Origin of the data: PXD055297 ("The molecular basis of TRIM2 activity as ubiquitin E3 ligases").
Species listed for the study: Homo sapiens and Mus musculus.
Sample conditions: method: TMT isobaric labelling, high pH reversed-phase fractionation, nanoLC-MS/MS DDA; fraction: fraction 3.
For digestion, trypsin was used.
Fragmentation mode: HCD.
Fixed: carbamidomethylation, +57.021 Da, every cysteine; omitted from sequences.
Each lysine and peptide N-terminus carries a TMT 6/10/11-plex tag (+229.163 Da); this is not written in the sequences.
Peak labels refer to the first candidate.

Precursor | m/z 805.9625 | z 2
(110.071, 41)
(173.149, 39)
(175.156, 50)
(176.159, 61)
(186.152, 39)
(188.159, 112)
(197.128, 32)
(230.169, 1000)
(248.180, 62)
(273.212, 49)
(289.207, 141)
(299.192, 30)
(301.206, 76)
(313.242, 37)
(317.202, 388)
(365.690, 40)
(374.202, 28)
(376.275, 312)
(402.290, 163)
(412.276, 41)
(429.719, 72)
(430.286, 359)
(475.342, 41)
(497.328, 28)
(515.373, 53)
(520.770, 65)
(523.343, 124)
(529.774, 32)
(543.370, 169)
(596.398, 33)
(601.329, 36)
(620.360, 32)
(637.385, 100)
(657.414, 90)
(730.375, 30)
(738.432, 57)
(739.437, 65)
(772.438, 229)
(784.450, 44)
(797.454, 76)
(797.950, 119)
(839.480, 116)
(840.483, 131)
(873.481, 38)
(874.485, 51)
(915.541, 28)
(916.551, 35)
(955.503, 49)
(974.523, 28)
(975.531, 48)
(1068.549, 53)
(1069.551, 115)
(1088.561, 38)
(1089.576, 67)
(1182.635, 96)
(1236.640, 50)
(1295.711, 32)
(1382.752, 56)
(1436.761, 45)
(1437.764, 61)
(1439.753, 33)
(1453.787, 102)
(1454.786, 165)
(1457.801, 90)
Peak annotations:
376.275 → y1 +K
523.343 → y2 +F
637.385 → y3 +N
738.432 → y4 +T
839.480 → y5 +T
1068.549 → y7 +ND
317.202 → b1 +S
430.286 → b2 +L
543.370 → b3 +L
657.414 → b4 +N
772.438 → b5 +D
873.481 → b6 +T
620.360 → y3-NH3
412.276 → b2-H2O
289.207 → a1
402.290 → a2
515.373 → a3
230.169 → intact tag
ID: SLLNDTTNFK
Estimated confidence: very high, 99%
PTMs: only the fixed ones | Formula: C66[13C]8H121N15[15N]2O22 | Calculated monoisotopic mass: 1609.9081 Da | Mass error: +1.4 ppm | Matched intensity: 57% | Backbone bonds with an ion: 9 of 9 | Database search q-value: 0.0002 | Species: Mus musculus | Order not fixed by the main ion series: none